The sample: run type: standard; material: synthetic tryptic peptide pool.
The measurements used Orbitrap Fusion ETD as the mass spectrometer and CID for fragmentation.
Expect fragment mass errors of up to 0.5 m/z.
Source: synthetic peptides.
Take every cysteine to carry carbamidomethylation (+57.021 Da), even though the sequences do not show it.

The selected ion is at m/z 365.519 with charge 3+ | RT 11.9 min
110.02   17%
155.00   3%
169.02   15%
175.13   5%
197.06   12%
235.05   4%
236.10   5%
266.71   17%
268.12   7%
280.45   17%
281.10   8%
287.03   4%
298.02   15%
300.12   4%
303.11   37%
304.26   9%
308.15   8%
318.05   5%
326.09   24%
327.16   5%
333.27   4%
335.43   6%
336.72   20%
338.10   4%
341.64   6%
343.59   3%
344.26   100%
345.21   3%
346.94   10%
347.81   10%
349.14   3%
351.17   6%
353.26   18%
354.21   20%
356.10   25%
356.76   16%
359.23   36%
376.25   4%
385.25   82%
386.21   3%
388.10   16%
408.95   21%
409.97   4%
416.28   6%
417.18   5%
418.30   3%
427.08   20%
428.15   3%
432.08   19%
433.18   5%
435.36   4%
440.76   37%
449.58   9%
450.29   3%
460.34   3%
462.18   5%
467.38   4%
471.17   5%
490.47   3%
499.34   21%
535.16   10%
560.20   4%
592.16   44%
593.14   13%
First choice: PVEPHM(ox)GVGR - confident
Modifications: oxidation on M6
Elemental formula: C46H75N15O14S
Monoisotopic mass: 1093.5339 Da
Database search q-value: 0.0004
Observed mass: 1093.535 Da
Order not shown by the fragments: G7-V8
Explained peaks: {"110.02": "Imm-H", "169.02": "a2", "175.13": "y1", "197.06": "b2", "268.12": "y5^2", "280.45": "b5^2", "298.02": "a3", "308.15": "b3-H2O", "326.09": "b3", "336.72": "y6^2", "354.21": "b6^2", "385.25": "y7^2", "388.10": "y4", "432.08": "b8^2", "440.76": "y8-H2O^2", "449.58": "y8^2", "499.34": "y9^2", "535.16": "y5", "560.20": "b5"}